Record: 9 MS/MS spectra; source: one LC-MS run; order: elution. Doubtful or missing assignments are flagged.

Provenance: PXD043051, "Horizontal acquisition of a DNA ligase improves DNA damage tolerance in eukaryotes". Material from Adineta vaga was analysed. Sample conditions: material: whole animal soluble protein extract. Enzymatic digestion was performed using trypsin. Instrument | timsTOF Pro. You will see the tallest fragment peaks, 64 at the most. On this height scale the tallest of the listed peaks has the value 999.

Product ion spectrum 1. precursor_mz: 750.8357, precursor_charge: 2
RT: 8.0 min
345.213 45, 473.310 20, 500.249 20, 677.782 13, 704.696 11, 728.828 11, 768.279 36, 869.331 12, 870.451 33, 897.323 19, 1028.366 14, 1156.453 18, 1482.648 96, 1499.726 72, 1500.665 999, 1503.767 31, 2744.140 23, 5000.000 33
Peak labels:
345.213,y3 +PTK
473.310,y4 +K
870.451,y7 +HEM
500.249,y8^2 +E
768.279,b7
897.323,b8 +E
1028.366,b9 +M
1156.453,b10 +K
677.782,b12^2 +PT
869.331,a8
1500.665,precursor
Putative IDs:
#1 (pyro)-QSSTDEHEMKPTK 0.90
Calculated monoisotopic mass: 1499.6562 Da | Precursor error: +0.4 ppm | Matched intensity: 82% | Protein: Calcium-transporting ATPase (B3G3X4) | Stretches of unproven order: Q1-D5, P11-T12

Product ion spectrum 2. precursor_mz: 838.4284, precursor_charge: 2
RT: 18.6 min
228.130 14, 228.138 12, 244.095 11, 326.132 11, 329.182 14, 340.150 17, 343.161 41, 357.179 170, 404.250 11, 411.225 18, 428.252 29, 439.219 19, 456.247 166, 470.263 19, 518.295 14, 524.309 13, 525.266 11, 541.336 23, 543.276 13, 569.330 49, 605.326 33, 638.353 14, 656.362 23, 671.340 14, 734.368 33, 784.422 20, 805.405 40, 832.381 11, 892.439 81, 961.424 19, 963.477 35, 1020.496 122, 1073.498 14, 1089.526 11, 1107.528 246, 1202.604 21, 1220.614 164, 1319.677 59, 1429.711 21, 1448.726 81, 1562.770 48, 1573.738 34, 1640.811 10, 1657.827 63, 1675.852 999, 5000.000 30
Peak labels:
404.250,y3 +KEK
518.295,y4 +N
963.477,y9
1020.496,y10 +G
1107.528,y11 +S
1220.614,y12 +I
1319.677,y13 +V
1448.726,y14 +E
1562.770,y15 +N
228.138,b2 +IN
357.179,b3 +E
456.247,b4 +V
569.330,b5 +I
656.362,b6 +S
1089.526,y11-H2O
1202.604,y12-H2O
340.150,b3-NH3
439.219,b4-NH3
638.353,b6-H2O
329.182,a3
428.252,a4
541.336,a5
1675.852,precursor
244.095,internal NE
343.161,internal NEV
Putative IDs:
#1 INEVISGSSAEANKEK 0.98
Calculated monoisotopic mass: 1674.8424 Da | Precursor error: -0.1 ppm | Matched intensity: 82% | Stretches of unproven order: S8-A12, K14-K16

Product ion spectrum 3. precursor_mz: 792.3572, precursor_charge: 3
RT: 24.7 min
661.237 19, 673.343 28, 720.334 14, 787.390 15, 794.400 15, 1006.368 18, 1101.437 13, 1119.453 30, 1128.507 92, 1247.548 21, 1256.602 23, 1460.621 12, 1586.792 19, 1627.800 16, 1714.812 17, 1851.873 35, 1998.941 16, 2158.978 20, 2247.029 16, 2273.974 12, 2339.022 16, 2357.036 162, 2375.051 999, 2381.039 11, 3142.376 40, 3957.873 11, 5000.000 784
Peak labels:
673.343,y5
787.390,y6 +N
1128.507,y9 +PDE
1256.602,y10 +K
1714.812,y15
1851.873,y16 +H
1998.941,y17 +F
2158.978,y18 +C(cam)
720.334,y18^3
661.237,b5
1006.368,b9
1119.453,b10 +I
1247.548,b11 +K
1101.437,b10-H2O
2375.051,precursor
Putative IDs:
#1 ESC(cam)FHSSGNIKPDENPTHYR 0.90
Calculated monoisotopic mass: 2374.0397 Da | Precursor error: +4.3 ppm | Matched intensity: 55% | Stretches of unproven order: E1-S2, S6-N9, P12-E14, P16-R20

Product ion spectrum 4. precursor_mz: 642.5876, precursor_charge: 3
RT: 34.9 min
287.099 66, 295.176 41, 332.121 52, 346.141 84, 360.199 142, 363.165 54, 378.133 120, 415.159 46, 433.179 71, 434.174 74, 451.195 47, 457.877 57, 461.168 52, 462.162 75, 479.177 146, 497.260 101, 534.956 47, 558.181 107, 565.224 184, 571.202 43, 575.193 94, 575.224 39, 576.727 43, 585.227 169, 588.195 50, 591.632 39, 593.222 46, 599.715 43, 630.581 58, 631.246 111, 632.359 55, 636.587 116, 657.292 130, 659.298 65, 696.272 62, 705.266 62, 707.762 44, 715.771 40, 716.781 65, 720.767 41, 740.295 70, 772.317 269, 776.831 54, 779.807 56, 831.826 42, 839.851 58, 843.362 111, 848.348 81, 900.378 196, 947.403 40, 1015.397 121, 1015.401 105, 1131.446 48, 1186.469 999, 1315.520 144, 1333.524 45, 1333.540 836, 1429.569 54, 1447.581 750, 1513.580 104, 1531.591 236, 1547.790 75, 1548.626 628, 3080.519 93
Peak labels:
360.199,y3 +ANR
497.260,y4 +H
657.292,y5 +C(cam)
772.317,y6 +D
843.362,y7 +A
900.378,y8 +G
1015.401,y9 +D
565.224,y10^2 +N
1186.469,y11 +G
1333.540,y12 +F
1447.581,y13 +N
1548.626,y14 +T
848.348,y15^2 +F
378.133,b3 +DDF
479.177,b4 +T
593.222,b5 +N
740.295,b6 +F
585.227,y11-NH3^2
1315.520,y12-H2O
1429.569,y13-H2O
715.771,y13-NH3^2
1531.591,y14-NH3
839.851,y15-NH3^2
461.168,b4-H2O
636.587,precursor-H2O^3
287.099,internal GND
363.165,internal FTN
Putative IDs:
#1 DDFTNFGNDGADC(cam)HANR 0.99
Calculated monoisotopic mass: 1924.7395 Da | Precursor error: +0.8 ppm | Matched intensity: 72% | Stretches of unproven order: A15-R17

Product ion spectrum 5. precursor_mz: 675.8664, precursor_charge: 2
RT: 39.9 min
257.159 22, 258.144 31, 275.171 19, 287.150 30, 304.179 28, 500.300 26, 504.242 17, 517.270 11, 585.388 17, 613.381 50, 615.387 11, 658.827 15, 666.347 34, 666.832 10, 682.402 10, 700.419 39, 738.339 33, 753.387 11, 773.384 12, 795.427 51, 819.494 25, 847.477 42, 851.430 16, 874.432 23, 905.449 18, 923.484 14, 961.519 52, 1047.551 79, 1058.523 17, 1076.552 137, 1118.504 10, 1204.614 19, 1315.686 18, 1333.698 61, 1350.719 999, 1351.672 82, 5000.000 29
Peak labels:
275.171,y2 +QK
504.242,y4 +ND
738.339,y6 +SF
851.430,y7 +L
1047.551,y9 +PV
304.179,b2 +FR
500.300,b4 +PV
613.381,b5 +L
700.419,b6 +S
847.477,b7 +F
961.519,b8 +N
1076.552,b9 +D
1204.614,b10 +Q
257.159,y2-H2O
258.144,y2-NH3
287.150,b2-NH3
682.402,b6-H2O
1058.523,b9-H2O
585.388,a5
1350.719,precursor
Putative IDs:
#1 FRPVLSFNDQK 0.99
Calculated monoisotopic mass: 1349.7092 Da | Precursor error: +6.7 ppm | Matched intensity: 79% | Stretches of unproven order: F1-R2, P3-V4

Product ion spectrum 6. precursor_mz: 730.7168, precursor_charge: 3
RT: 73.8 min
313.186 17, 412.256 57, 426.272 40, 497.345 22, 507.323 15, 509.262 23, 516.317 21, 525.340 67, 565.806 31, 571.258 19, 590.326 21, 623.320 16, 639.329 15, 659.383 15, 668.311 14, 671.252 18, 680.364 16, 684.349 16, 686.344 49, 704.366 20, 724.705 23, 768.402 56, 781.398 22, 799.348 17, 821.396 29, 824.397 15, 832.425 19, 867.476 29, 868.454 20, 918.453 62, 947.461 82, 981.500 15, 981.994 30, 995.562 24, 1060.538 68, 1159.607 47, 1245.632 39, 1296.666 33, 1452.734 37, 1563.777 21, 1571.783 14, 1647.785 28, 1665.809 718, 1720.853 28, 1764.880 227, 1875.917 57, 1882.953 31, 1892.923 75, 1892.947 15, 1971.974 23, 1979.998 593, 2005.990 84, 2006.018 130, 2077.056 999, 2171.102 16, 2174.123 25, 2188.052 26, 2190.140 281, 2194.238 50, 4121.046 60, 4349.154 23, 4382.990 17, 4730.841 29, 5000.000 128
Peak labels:
590.326,y5
704.366,y6 +N
832.425,y7 +Q
947.461,y8 +D
1060.538,y9 +L
1159.607,y10 +V
1296.666,y11 +H
1882.953,y15
1979.998,y16 +P
2077.056,y17 +P
781.398,b6
565.806,b9^2 +LHV
981.500,y16-H2O^2
981.994,y16-NH3^2
724.705,precursor-H2O^3
2190.140,precursor
571.258,internal PFYY
668.311,internal PPFYY
821.396,internal PFYYLH
Putative IDs:
#1 IPPFYYLHVLDQNTNVTR 0.50
#2 IPPFYYIHVLDQNTNVTR 0.50

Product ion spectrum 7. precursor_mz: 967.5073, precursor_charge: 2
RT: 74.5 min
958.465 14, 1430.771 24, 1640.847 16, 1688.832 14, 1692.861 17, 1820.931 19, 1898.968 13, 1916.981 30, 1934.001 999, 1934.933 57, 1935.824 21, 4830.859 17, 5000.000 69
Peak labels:
1430.771,y12
1692.861,y14 +FD
1820.931,y15 +Q
1688.832,b14
1934.001,precursor
Putative IDs:
#1 IQFDIGEFRPEELNVK 0.90
Calculated monoisotopic mass: 1932.9945 Da | Precursor error: +2.9 ppm | Matched intensity: 82% | Stretches of unproven order: F3-D4, I5-N14, V15-K16

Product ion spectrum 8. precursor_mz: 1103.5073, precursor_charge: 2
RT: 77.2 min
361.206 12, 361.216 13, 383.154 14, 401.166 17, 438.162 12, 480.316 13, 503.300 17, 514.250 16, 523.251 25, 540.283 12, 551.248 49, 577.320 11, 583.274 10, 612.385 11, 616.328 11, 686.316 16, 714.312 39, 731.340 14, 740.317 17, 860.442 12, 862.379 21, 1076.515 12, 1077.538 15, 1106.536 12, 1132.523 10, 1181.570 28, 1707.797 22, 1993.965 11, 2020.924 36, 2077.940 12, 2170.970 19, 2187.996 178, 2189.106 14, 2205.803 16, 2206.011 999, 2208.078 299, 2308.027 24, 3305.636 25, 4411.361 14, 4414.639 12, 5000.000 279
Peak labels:
361.206,y3 +VDK
1181.570,y10
2020.924,y17
2077.940,y18 +G
731.340,b7
862.379,b8 +M
438.162,b5-NH3
551.248,b6-NH3
714.312,b7-NH3
2206.011,precursor
Putative IDs:
#1 QGPDGIYMYDTESFQLVDK 0.90
Calculated monoisotopic mass: 2204.9936 Da | Precursor error: +2.9 ppm | Matched intensity: 51% | Stretches of unproven order: P3-Y7, D10-L16, V17-K19

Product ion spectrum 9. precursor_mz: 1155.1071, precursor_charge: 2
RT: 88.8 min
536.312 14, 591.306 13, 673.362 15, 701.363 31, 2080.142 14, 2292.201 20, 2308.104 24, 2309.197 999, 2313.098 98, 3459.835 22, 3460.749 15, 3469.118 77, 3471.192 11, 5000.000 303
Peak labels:
536.312,y4
701.363,b6
591.306,y9-H2O^2
673.362,a6
2309.197,precursor
Putative IDs:
#1 TLSVYHPQLAYC(cam)IVQFLEK 0.60